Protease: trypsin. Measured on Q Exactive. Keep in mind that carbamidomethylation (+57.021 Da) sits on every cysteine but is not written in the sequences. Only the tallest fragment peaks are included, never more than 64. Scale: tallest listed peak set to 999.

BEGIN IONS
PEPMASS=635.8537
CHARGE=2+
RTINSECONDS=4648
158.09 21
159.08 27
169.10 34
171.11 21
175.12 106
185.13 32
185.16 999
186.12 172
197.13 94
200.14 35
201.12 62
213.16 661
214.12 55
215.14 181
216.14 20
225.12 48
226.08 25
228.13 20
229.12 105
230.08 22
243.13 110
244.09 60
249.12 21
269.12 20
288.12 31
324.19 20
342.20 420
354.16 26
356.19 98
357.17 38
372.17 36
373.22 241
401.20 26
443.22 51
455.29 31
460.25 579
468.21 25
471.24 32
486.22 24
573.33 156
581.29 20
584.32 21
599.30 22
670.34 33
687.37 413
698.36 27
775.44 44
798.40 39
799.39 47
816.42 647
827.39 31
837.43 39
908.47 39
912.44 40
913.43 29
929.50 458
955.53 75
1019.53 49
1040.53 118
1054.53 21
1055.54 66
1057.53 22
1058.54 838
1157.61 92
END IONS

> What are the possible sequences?
LVEIENISPTR
P(correct): 99%
Also possible: none in contention

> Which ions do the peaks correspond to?
185.16 = a2, 1058.54 = y9, 213.16 = b2, 816.42 = y7, 460.25 = y4, 929.50 = y8, 342.20 = b3, 687.37 = y6, 373.22 = y3, 215.14 = internal EI-CO, 573.33 = y5, 1040.53 = y9-H2O, 243.13 = internal EI, 175.12 = y1, 229.12 = internal VE, 356.19 = y3-NH3, 1157.61 = y10, 201.12 = internal IS, 244.09 = internal EN, 443.22 = y4-NH3, 225.12 = internal EI-H2O, 799.39 = y7-NH3, 798.40 = y7-H2O, 372.17 = internal EIE, 200.14 = internal NI-CO, 670.34 = y6-NH3, 471.24 = internal VEIE, 455.29 = b4, 698.36 = b6, 354.16 = internal EIE-H2O, 226.08 = internal EN-H2O, 486.22 = internal EIEN, 158.09 = y1-NH3, 584.32 = b5, 228.13 = internal NI, 324.19 = b3-H2O

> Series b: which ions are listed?
b2, b3, b4, b5 and b6.

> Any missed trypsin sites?
None present.

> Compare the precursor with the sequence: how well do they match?
The error is 0.0 ppm, given a calculated m/z of 635.8537.

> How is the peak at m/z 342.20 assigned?
Assignment for m/z 342.20: b3, i.e. the first 3 residues (LVE), charge 1+.